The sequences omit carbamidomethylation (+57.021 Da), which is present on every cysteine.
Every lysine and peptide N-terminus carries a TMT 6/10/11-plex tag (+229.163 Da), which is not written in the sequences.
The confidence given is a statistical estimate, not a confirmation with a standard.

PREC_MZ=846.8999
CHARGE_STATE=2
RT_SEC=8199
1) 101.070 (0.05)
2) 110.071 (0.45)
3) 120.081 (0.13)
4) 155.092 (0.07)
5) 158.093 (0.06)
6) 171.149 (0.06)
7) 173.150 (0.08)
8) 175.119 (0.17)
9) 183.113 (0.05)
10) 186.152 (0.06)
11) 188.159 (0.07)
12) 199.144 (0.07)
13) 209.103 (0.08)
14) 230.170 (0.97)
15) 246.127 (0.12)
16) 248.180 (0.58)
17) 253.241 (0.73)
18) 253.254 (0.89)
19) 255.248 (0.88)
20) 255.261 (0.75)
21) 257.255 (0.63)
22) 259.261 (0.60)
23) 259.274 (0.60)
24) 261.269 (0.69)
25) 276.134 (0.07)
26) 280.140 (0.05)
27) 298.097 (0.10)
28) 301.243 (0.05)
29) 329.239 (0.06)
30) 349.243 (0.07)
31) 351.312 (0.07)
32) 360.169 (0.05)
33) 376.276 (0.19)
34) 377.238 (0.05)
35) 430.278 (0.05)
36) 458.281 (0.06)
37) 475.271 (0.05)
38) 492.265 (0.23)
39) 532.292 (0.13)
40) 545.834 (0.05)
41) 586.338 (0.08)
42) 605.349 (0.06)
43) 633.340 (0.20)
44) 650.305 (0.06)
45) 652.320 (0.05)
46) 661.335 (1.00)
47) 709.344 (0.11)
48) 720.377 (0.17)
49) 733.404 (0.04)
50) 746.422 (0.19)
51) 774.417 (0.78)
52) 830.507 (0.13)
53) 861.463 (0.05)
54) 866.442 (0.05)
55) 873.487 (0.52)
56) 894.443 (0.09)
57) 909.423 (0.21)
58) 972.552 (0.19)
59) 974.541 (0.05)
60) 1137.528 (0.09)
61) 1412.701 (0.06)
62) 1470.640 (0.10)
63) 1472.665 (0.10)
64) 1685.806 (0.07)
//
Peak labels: 175.119 -> y1+; 652.320 -> y5+; 377.238 -> b1+; 492.265 -> b2+; 605.349 -> b3+; 720.377 -> b4+; 894.443 -> b6+; 158.093 -> y1-NH3+; 909.423 -> y8-CH4SO+; 1137.528 -> y10-CH4SO+; 349.243 -> a1+; 866.442 -> a6+; 101.070 -> imm. Q; 120.081 -> imm. F; 230.170 -> tag ion
Possible identities: {"FDIDSSM[+15.9949]AFQMR": "fair, 75%", "FDIDSSMAFQM[+15.9949]R": "speculative, 15%"}
Protein's organism: Mytilus galloprovincialis

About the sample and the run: The analysed material came from Mytilus galloprovincialis. Experimental condition: material: oocytes; multiplexed conditions: seawater control, DMSO 1.5 M, ethylene glycol 1.5 M, each cryoprotectant with flash freezing or monitored slow freezing; fraction: 5. Protease used: trypsin. Acquisition instrument: LTQ Orbitrap Elite.